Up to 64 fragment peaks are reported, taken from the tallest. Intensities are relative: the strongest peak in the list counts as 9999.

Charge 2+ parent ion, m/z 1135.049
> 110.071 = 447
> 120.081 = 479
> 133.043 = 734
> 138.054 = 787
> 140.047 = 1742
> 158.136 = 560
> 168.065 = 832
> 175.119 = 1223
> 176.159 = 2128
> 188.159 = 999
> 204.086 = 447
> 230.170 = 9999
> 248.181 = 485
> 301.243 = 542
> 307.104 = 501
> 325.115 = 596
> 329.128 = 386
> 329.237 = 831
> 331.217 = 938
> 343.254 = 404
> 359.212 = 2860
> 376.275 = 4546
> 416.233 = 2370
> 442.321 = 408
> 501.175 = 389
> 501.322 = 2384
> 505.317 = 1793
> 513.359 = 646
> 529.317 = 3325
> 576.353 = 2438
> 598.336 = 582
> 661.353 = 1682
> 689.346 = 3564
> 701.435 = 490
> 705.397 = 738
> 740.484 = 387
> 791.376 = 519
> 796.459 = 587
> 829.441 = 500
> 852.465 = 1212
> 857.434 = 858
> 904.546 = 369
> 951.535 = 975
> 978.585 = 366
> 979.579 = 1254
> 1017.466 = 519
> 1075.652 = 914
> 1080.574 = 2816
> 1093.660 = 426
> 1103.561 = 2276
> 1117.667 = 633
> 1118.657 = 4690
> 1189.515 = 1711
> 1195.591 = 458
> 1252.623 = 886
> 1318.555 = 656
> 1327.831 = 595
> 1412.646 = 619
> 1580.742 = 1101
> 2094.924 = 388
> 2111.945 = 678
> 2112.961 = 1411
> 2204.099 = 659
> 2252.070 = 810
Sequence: [TMT6plex]-EGIC[Carbamidomethyl]PAC[Carbamidomethyl]GN[Deamidated]EVFEAEK[TMT6plex] [99%]
Mods: a TMT 6/10/11-plex tag on the N-terminus, carbamidomethylation on C4, carbamidomethylation on C7, deamidation on N9 and a TMT 6/10/11-plex tag on K16 | Elemental formula: C91[13C]8H155N21[15N]2O33S2 | Calculated monoisotopic mass: 2268.0808 Da | Share of listed intensity explained: 62% | Backbone bonds with an ion: 14 of 15 | Protein match: Cysteine and glycine-rich protein (muscle Lim 1.2, I2G9D7) | Protein positions: 112-127 | Protein's organism: Nematostella vectensis | Neutral mass: 2268.083 Da | Order not shown by the fragments: P5-A6
Peak annotations: 230.17 (whole tag); 376.28 (y1); 689.35 (b4); 529.32 (b3); 359.21 (b1); 1080.57 (y7); 576.35 (y3); 501.32 (a3); 416.23 (b2); 505.32 (y2); 1189.52 (b9); 661.35 (a4); 852.47 (y5); 1580.74 (y12); 951.54 (y6); 331.22 (a1); 1252.62 (y9); 857.43 (b6); 705.40 (y4); 133.04 (Imm-C(cam)); 1318.56 (b10); 1412.65 (y10); 1017.47 (b7); 829.44 (a6); 120.08 (Imm-F); 1195.59 (y8); 501.18 (internal PAC[Carbamidomethyl]GN[Deamidated]); 329.13 (internal C[Carbamidomethyl]PA)

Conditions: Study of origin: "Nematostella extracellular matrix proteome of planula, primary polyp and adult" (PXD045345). Organism(s): Nematostella vectensis. Conditions of this sample: material: decellularized mesoglea (extracellular matrix). Proteins were subjected to digestion with trypsin. The mass spectrometer was Q Exactive.